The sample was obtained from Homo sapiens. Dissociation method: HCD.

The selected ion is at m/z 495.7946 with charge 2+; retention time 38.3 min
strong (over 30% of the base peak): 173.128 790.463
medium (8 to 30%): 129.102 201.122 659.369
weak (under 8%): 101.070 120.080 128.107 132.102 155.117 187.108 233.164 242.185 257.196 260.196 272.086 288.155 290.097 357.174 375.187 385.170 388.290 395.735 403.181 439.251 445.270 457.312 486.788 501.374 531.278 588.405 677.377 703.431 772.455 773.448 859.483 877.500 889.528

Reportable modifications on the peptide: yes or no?
None.

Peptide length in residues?
It has 9 residues.

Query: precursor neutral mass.
989.575 Da, i.e. (m/z − 1.00728) × 2.

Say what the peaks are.
173.128 is a2; 790.463 is y7; 201.122 is b2; 395.735 is y7 2+; 388.290 is y3; 588.405 is y5; 260.196 is y2; 385.170 is b4-H2O; 403.181 is b4; 290.097 is int(SDS); 703.431 is y6; 257.196 is int(KK); 445.270 is y8 2+; 772.455 is y7-H2O; 486.788 is p-H2O 2+; 889.528 is y8; 288.155 is b3; 375.187 is a4; 242.185 is y2-H2O; 501.374 is y4; 272.086 is int(SDS-H2O); 132.102 is y1; 859.483 is b8; 457.312 is int(SIKK); 187.108 is int(VS)

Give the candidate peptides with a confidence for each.
#1 TVSDSIKKL (0.99)

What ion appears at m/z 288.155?
Assignment for m/z 288.155: b3, i.e. the first 3 residues (TVS), charge 1+.

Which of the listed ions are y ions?
y1, y2, y3, y4, y5, y6, y7 and y8.

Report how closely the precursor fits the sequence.
The calculated value is m/z 495.7951, and the resulting error is -1.1 ppm.

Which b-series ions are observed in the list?
b2, b3, b4 and b8.